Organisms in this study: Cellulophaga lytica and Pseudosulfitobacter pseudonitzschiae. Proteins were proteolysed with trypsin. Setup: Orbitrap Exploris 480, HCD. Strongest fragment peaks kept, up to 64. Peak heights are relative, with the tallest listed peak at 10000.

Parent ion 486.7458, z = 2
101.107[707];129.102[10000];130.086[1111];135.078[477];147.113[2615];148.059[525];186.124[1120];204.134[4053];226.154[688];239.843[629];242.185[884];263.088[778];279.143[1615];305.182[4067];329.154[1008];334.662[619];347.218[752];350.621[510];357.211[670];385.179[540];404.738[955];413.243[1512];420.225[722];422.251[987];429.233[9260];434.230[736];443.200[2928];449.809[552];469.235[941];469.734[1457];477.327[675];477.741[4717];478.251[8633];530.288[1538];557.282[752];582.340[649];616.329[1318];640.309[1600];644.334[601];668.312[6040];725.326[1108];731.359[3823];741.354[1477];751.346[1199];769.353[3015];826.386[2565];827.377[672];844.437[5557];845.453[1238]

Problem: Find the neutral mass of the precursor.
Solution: Mass (neutral) 971.477 Da, computed as (m/z − 1.00728) × 2.

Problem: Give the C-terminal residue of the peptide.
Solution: Lysine, i.e. K.

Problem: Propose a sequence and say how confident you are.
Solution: DGRNPQTGK
Match probability: 99%

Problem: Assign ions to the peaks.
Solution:
147.11 → y1 +K
204.13 → y2 +G
305.18 → y3 +T
530.29 → y5 +PQ
644.33 → y6 +N
429.23 → y8++ +GR
329.15 → b3 +DGR
443.20 → b4 +N
668.31 → b6 +PQ
334.66 → b6++
769.35 → b7 +T
385.18 → b7++
826.39 → b8 +G
129.10 → y1-H2O
130.09 → y1-NH3
186.12 → y2-H2O
420.23 → y8-H2O++
751.35 → b7-H2O
477.74 → precursor-H2O++
101.11 → immonium K

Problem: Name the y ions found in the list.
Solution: y1, y2, y3, y5, y6 and y8.

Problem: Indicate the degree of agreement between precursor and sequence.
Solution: The expected m/z is 486.7465, making the error -1.4 ppm.

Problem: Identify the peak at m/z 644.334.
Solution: What appears at m/z 644.334 is y6, namely the last 6 residues (NPQTGK), charge 1+.